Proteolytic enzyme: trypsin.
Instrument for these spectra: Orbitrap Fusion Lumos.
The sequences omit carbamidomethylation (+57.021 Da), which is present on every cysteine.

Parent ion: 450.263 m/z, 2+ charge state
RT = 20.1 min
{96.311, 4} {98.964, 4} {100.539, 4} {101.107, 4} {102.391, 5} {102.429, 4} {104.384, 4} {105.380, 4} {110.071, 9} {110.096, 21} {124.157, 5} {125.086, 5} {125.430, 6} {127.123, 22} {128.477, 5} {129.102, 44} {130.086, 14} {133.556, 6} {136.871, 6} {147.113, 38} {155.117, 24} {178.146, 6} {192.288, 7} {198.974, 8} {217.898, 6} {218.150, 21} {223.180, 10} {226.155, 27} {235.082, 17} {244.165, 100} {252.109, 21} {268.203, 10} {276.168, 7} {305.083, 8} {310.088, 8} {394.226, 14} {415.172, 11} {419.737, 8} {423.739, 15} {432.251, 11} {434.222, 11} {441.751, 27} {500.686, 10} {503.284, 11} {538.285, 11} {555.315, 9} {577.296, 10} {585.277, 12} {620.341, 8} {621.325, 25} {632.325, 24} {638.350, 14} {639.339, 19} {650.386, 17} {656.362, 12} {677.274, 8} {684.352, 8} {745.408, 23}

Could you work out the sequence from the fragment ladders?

The precursor ion (m/z 450.263, charge 2+) has a neutral mass of 898.511 Da.

Series: y; read from: C-terminus; start: water plus a proton (19.018):
y1 147.113: +128.095 = K
y2 244.165: +97.052 = P
y4 432.251: +188.086 = a gap (could be S + T, in either order)
y5 503.284: +71.033 = A
y6 632.325: +129.041 = E
y7 745.408: +113.083 = L/I
MH+ minus the last y ion: 154.11 = K with the terminal +26.02

The b series goes from the N-terminus, and its starting value is a proton (1.007):
b1 155.117: +154.110 = K with the terminal +26.02
b2 268.203: +113.086 = L/I
b(n) 555.315: +287.112 = a gap (could be T + W, in either order)
b(n) 656.362: +101.047 = T
The gap from the last b ion to the whole peptide (MH+, less water) is 225.15, which corresponds to a gap (could be K + P, in either order)

Between the cleavages of b 555.315 and y 432.251, by the precursor mass: 87.04 = S

[+26.0157]-KLEASTPK matches; calculated mass 898.512 Da. Note that the steps do not separate L from I.

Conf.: 0.90
Labelled peaks: 244.165 [y2+], 129.102 [y1-H2O+], 147.113 [y1+], 441.751 [parent-NH3++], 226.155 [y2-H2O+], 155.117 [b1+], 632.325 [y6+], 745.408 [y7+], 127.123 [a1+], 639.339 [b6-NH3+], 130.086 [y1-NH3+], 638.350 [b6-H2O+], 656.362 [b6+], 432.251 [y4+], 503.284 [y5+], 538.285 [b5-NH3+], 268.203 [b2+], 555.315 [b5+], 101.107 [imm(K)]